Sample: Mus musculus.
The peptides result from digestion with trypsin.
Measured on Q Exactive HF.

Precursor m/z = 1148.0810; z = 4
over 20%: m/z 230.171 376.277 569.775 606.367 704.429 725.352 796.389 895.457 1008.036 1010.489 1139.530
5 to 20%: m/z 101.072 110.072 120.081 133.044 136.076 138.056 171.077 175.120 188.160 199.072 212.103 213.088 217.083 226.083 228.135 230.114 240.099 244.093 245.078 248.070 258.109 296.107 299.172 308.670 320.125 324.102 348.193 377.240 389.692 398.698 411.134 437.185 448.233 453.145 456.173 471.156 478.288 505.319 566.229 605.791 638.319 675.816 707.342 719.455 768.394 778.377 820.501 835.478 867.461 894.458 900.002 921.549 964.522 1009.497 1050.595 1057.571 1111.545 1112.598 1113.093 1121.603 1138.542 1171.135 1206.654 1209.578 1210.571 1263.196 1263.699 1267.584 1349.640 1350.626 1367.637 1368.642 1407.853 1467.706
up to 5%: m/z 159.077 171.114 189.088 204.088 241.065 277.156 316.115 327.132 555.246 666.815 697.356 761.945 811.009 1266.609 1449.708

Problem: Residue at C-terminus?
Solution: Lysine [K].

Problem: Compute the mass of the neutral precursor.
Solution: From (m/z − 1.00728) × 4 we get 4588.295 Da.

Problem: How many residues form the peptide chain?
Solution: The peptide has 35 residues.

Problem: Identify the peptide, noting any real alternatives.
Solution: (+229.16)-FTC(+57.02)SAVNEAGTVSTSC(+57.02)YLAVQVSEEFDK(+229.16)ETTLTEK(+229.16) - secure, 99%

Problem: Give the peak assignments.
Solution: y1 +K(+229.16) (376.277) | y2 +E (505.319) | y3 +T (606.367) | y4 +L (719.455) | y5 +T (820.501) | y6 +T (921.549) | y7 +E (1050.595) | y8 +K(+229.16) (1407.853) | y8 2+ (704.429) | y9 2+ +D (761.945) | y10 2+ +F (835.478) | y11 2+ +E (900.002) | y12 2+ +E (964.522) | y13 2+ +S (1008.036) | y14 2+ +V (1057.571) | y15 2+ +Q (1121.603) | y16 2+ +V (1171.135) | y17 2+ +A (1206.654) | y18 2+ +L (1263.196) | b1 +(+229.16)-F (377.240) | b2 +T (478.288) | b3 +C(+57.02) (638.319) | b4 +S (725.352) | b5 +A (796.389) | b6 +V (895.457) | b7 +N (1009.497) | b8 +E (1138.542) | b9 +A (1209.578) | b10 +G (1266.609) | y15-H2O 2+ (1112.598) | y15-NH3 2+ (1113.093) | b4-H2O (707.342) | b5-H2O (778.377) | b11-H2O (1349.640) | b11-NH3 (1350.626) | a4 (697.356) | a5 (768.394) | a6 (867.461) | int(SA) (159.077) | int(ST-H2O) (171.077) | int(AV) (171.114) | int(ST) (189.088) | int(SE-H2O) (199.072) | int(AGT-H2O) (212.103) | int(SE) (217.083) | int(NE-H2O) (226.083) | int(VQ) (228.135) | int(AGT) (230.114) | int(EAG-H2O) (240.099) | int(NE) (244.093) | int(C(+57.02)S) (248.070) | int(EAG) (258.109) | int(YL) (277.156) | int(C(+57.02)Y-CO) (296.107) | int(AVQ) (299.172) | int(C(+57.02)Y) (324.102) | int(YLA) (348.193) | int(SC(+57.02)Y) (411.134) | int(C(+57.02)YL) (437.185) | Imm-Q (101.072) | Imm-F (120.081) | Imm-C(cam) (133.044) | Imm-Y (136.076) | whole tag (230.171) | y18 2+ iso1 (1263.699)

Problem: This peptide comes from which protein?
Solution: Titin (Ttn, A2ASS6), residues 1016 to 1050.

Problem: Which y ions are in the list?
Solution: y1, y2, y3, y4, y5, y6, y7, y8, y9, y10, y11, y12, y13, y14, y15, y16, y17 and y18.